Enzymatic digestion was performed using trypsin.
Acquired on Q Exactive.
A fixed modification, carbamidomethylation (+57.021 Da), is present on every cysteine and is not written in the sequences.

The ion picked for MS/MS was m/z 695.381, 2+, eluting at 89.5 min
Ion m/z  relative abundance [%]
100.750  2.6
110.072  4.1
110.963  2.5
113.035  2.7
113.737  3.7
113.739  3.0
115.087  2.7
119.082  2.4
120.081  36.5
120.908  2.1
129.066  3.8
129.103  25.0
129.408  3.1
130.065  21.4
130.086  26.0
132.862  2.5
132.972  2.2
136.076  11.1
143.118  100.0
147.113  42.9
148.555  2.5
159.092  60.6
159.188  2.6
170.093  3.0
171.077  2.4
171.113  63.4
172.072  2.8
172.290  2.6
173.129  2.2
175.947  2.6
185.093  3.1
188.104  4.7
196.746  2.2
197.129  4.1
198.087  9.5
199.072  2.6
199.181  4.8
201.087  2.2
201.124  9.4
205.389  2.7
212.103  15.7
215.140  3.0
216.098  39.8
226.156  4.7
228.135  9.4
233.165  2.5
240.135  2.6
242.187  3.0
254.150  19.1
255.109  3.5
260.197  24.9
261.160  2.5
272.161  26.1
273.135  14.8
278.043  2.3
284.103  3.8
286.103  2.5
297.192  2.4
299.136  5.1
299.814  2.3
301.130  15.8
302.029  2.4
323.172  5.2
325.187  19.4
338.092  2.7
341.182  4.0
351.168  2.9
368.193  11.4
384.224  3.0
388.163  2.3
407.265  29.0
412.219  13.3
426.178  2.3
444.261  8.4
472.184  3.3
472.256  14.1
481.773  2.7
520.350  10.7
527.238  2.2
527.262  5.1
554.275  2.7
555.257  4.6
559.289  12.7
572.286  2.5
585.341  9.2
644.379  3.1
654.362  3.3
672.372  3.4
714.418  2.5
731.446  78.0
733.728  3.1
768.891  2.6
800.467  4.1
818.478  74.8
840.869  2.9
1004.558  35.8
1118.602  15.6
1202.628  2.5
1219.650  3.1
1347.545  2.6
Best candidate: GLTNWSPNLFLK (prob. 99%)
Mods: none; Chemical formula: C66H100N16O17; Matched intensity: 81%; Cleavages seen: 9 of 11; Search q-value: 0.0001; Residues the ladder does not order: G1-L2, P7-N8
Peak labels: imm. F 120.081, y1-H2O 129.103, y1-NH3 130.086, a2 143.118, y1 147.113, imm. W 159.092, b2 171.113, internal SP 185.093, internal TN-CO 188.104, internal LT-H2O 197.129, internal TN-H2O 198.087, internal PN 212.103, internal LT 215.140, internal TN 216.098, internal NL 228.135, internal LF-CO 233.165, y2-H2O 242.187, b3-H2O 254.150, y2 260.197, internal LF 261.160, b3 272.161, internal NW-CO 273.135, internal SPN 299.136, internal NW 301.130, internal PNL 325.187, b4-H2O 368.193, internal NWS 388.163, y3 407.265, internal SPNL 412.219, internal PNLF 472.256, y4 520.350, b5-H2O 554.275, b5-NH3 555.257, b5 572.286, internal PNLFL 585.341, y6-NH3 714.418, y6 731.446, y7-H2O 800.467, y7 818.478, y8 1004.558, y9 1118.602, y10-NH3 1202.628, y10 1219.650